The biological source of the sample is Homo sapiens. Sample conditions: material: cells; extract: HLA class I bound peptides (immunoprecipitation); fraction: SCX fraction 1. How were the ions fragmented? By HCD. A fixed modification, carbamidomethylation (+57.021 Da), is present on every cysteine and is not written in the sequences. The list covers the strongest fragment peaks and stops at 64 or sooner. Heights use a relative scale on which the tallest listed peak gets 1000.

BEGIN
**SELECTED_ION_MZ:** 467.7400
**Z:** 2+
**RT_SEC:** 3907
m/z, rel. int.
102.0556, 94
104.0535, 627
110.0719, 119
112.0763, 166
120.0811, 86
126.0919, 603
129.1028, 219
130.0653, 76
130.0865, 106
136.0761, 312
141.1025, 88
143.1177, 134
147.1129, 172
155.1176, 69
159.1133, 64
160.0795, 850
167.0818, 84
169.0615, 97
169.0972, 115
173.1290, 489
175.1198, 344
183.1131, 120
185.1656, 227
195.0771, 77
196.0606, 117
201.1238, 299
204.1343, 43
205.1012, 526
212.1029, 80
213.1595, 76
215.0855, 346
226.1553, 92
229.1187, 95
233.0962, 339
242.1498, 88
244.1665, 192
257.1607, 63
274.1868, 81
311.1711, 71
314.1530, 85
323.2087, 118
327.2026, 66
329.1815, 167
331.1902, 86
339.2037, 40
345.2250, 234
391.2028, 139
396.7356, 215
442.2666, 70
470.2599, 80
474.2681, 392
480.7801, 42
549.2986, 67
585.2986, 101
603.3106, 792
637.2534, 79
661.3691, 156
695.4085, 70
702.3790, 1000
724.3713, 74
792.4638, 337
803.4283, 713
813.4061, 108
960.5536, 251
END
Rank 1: MTVEEAVR, probability 90%
Calculated monoisotopic mass: 933.4590 Da; Matched intensity: 51%; Source protein: Dystonin (DST, Q03001); Location: 1794-1801; Order not fixed by the main ion series: none
Ions assigned: 702.3790 [y6], 603.3106 [y5], 803.4283 [y7], 104.0535 [imm M], 205.1012 [a2], 173.1290 [TV-CO internal], 474.2681 [y4], 215.0855 [b2-H2O], 175.1198 [y1], 233.0962 [b2], 201.1238 [TV internal], 345.2250 [y3], 183.1131 [TV-H2O internal], 585.2986 [y5-H2O], 229.1187 [VE internal], 102.0556 [imm E], 314.1530 [b3-H2O], 274.1868 [y2], 257.1607 [y2-NH3]